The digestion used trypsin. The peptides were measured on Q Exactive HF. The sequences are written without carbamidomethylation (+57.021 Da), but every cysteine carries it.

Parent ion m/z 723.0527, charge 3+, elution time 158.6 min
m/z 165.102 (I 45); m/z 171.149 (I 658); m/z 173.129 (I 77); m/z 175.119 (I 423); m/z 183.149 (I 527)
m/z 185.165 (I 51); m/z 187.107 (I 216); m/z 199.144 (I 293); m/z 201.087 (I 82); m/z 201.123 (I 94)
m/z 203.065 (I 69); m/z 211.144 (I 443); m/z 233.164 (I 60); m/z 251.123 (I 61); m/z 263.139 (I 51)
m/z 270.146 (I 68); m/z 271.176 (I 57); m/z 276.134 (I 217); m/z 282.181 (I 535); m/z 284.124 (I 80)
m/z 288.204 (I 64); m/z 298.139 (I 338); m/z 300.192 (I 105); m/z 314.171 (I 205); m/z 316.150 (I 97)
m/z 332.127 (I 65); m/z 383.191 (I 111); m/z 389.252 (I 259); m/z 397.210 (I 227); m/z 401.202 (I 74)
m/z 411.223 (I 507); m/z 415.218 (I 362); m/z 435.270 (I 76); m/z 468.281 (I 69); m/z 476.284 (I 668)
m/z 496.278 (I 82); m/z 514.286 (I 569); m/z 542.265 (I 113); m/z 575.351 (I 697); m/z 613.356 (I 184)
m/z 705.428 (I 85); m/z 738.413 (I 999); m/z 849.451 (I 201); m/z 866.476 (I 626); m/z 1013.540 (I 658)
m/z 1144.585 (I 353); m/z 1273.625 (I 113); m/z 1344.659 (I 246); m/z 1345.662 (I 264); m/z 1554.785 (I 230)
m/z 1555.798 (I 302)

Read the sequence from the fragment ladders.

Precursor at m/z 723.0527 and 3+, hence neutral mass 2166.136 Da.

y series, read from the C-terminus, starting from water plus a proton (19.018):
y1 175.119: +156.101 = R
y2 288.204: +113.085 = L/I
y3 389.252: +101.048 = T
y4 476.284: +87.032 = S
y5 575.351: +99.067 = V
y6 738.413: +163.062 = Y
y7 866.476: +128.063 = Q
y8 1013.540: +147.064 = F
y9 1144.585: +131.045 = M
y10 1273.625: +129.040 = E
y11 1344.659: +71.034 = A
y13 1554.785: +210.126 = perhaps L/I + P (order unknown)
Intact peptide (MH+) less the final y ion: 612.36 = an unresolved gap

Series: b; read from: N-terminus; start: a proton (1.007):
b2 199.144: +198.137 = a gap consistent with V + V
b3 314.171: +115.027 = D
b4 401.202: +87.031 = S
b5 514.286: +113.084 = L/I
b6 613.356: +99.070 = V

These steps get as far as {198.137}DSLV{210.126}AEMFQYVSTLR, leaving the gaps open. Each L may be isoleucine.

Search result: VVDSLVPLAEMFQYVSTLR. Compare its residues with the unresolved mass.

198.137 Da is VV, whose residues add up to 198.137.
210.126 Da is PL, whose residues add up to 210.137.
The whole peptide comes to 2166.139 Da, against 2166.136 measured.

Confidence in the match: near certain, 99%
Peaks accounted for: [(175.119, "y1"), (288.204, "y2"), (389.252, "y3"), (476.284, "y4"), (575.351, "y5"), (738.413, "y6"), (866.476, "y7"), (1013.540, "y8"), (1144.585, "y9"), (1273.625, "y10"), (1344.659, "y11"), (1554.785, "y13"), (199.144, "b2"), (314.171, "b3"), (401.202, "b4"), (514.286, "b5"), (613.356, "b6"), (271.176, "y2-17"), (849.451, "y7-17"), (383.191, "b4-18"), (496.278, "b5-18"), (171.149, "a2"), (173.129, "internal SL-28"), (183.149, "internal PL-28"), (187.107, "internal VS"), (201.087, "internal AE"), (201.123, "internal SL"), (203.065, "internal DS"), (211.144, "internal PL"), (263.139, "internal YV"), (276.134, "internal FQ"), (282.181, "internal PLA"), (298.139, "internal DSL-18"), (300.192, "internal SLV"), (316.150, "internal DSL"), (332.127, "internal AEM"), (411.223, "internal PLAE"), (415.218, "internal VDSL"), (542.265, "internal PLAEM"), (1345.662, "y11 13C"), (1555.798, "y13 13C")]